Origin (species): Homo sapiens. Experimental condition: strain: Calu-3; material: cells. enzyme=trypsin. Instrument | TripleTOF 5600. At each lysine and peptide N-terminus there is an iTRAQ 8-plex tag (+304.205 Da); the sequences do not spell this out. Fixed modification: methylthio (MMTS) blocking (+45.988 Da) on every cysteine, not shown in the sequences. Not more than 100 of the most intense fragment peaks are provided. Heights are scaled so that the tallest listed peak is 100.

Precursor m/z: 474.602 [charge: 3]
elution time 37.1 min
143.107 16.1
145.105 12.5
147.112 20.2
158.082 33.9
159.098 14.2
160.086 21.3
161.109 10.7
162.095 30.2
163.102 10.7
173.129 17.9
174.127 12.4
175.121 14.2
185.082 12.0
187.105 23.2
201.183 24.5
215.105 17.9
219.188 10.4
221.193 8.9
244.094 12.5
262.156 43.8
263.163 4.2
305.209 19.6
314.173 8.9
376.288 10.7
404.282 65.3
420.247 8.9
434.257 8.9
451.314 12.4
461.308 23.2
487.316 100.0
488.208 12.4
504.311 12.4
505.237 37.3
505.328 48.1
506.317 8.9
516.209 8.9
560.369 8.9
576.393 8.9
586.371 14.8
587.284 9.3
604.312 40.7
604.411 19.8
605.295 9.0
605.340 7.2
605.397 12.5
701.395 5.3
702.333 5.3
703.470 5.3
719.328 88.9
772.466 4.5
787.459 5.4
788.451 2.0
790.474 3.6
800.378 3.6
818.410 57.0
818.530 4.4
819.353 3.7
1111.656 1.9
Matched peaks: 175.121 y1 +R | 262.156 y2 +S | 505.237 y4 +NE | 604.312 y5 +V | 719.328 y6 +D | 818.410 y7 +V | 404.282 b1 +V | 505.328 b2 +T | 604.411 b3 +V | 703.470 b4 +V | 488.208 y4-NH3 | 587.284 y5-NH3 | 800.378 y7-H2O | 487.316 b2-H2O | 376.288 a1 | 576.393 a3 | 215.105 internal VD | 244.094 internal NE | 314.173 internal VVD
Top candidate: VTVVDVNESR
How sure: 0.99
Modifications: only the fixed ones
Monoisotopic mass: 1420.7829 Da
Share of listed intensity explained: 56%
Bonds covered: 8 of 9
Source protein: UDP-glucose 6-dehydrogenase (UGDH, O60701)
Species: Homo sapiens
Observed mass: 1420.784 Da